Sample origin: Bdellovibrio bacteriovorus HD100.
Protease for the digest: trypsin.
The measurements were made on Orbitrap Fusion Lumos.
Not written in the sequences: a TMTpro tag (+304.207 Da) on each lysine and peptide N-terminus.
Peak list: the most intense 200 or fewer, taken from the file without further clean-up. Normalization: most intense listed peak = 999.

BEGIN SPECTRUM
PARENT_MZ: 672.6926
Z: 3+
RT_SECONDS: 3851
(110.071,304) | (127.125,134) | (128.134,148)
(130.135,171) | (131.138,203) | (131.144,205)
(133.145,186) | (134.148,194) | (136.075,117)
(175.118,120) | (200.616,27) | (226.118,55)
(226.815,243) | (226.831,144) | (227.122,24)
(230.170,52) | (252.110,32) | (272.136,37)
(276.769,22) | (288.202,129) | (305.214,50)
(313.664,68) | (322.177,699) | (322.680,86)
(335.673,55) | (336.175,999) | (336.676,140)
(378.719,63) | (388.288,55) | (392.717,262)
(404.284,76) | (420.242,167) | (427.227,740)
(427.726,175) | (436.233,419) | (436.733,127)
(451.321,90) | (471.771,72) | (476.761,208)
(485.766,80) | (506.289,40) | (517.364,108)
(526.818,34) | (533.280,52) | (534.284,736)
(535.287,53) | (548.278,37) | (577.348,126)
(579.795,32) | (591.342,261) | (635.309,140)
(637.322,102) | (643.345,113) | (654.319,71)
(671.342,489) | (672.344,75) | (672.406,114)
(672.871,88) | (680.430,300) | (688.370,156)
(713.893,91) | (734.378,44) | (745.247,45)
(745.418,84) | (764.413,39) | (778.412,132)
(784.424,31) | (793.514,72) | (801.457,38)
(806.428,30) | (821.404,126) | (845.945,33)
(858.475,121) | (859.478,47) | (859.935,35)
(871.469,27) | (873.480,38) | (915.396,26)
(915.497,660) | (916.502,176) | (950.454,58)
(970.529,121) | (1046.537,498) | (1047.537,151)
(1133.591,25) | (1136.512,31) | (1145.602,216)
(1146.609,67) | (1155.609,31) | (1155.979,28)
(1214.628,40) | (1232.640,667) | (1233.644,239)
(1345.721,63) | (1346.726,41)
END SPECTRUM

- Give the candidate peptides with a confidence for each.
  DNHISVMGGITNAINR (confidence 99%)

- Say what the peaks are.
  110.071 Imm-H, 127.125 tag reporter, 128.134 tag reporter, 130.135 tag reporter, 131.138 tag reporter, 131.144 tag reporter, 133.145 tag reporter, 134.148 tag reporter, 175.118 y_1, 252.110 int NH, 272.136 y_2-NH3, 305.214 cleaved tag, 336.175 b_3^2+, 336.676 b_3^2+ isotope, 392.717 b_4^2+, 420.242 b_1, 427.227 b_5-H2O^2+, 427.726 b_5-H2O^2+ isotope, 436.233 b_5^2+, 436.733 b_5^2+ isotope, 476.761 b_6-H2O^2+, 485.766 b_6^2+, 506.289 a_2, 534.284 b_2, 535.287 b_2 isotope, 579.795 b_8^2+, 643.345 a_3, 654.319 b_3-NH3, 688.370 y_6, 784.424 b_4, 801.457 y_7, 858.475 y_8, 859.478 y_8 isotope, 915.497 y_9, 916.502 y_9 isotope, 970.529 b_6, 1046.537 y_10, 1047.537 y_10 isotope, 1145.602 y_11, 1146.609 y_11 isotope, 1214.628 y_12-H2O, 1232.640 y_12, 1233.644 y_12 isotope, 1345.721 y_13, 1346.726 y_13 isotope

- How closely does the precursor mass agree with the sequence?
  That is an error of +0.8 ppm, since the calculated m/z is 672.6920.

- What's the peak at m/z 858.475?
  The ion observed at m/z 858.475 is y_8. It represents the last 8 residues (GITNAINR), charge 1+.

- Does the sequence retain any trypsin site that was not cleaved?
  Missed sites: 0.